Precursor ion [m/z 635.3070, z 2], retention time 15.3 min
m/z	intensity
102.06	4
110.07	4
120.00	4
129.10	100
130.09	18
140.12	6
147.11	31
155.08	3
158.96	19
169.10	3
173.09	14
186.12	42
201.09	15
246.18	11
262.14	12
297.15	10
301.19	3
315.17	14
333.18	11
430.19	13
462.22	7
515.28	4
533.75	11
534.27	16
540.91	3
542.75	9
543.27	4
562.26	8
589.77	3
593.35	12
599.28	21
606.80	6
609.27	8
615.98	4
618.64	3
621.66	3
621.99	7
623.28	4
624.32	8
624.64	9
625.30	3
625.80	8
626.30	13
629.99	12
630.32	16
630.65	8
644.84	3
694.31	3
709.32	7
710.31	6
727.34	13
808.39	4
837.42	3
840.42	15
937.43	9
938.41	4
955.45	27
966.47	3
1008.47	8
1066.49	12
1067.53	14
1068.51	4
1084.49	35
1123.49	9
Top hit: GKEDIQHEADK (prob. 99%)
Formula: C52H84N16O21
Precursor mass error: -0.2 ppm
Matched intensity: 70%
Bond coverage: 10 of 10
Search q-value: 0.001
Stretches of unproven order: none
Identified fragments: 129.10 = y1-H2O+ | 186.12 = b2+ | 1084.49 = y9+ | 147.11 = y1+ | 955.45 = y8+ | 599.28 = y5+ | 130.09 = y1-NH3+ | 201.09 = internal EA | 840.42 = y7+ | 173.09 = internal EA-CO | 315.17 = b3+ | 727.34 = y6+ | 430.19 = b4+ | 626.30 = parent-H2O++ | 1066.49 = y9-H2O+ | 262.14 = y2+ | 333.18 = y3+ | 297.15 = b3-H2O+ | 1123.49 = b10+ | 937.43 = b8+ | 542.75 = y9++ | 1008.47 = b9+ | 562.26 = b10++ | 462.22 = y4+ | 709.32 = y6-H2O+ | 710.31 = y6-NH3+ | 606.80 = y10++ | 808.39 = b7+ | 102.06 = E immonium | 938.41 = y8-NH3+ | 543.27 = b5+ | 110.07 = H immonium | 169.10 = b2-NH3+

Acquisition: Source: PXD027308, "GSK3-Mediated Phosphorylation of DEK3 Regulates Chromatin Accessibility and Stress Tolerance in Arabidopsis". The sample under study is from Arabidopsis thaliana. Recorded for this sample: material: seedling nuclei; time: 10 days old; genotype: DEK3-GFP wild type; treatment: GFP immunoprecipitation; extract: anti-GFP pull-down of cross-linked nuclear extract. Digestion protease: trypsin. Spectra were recorded on Q Exactive using HCD fragmentation.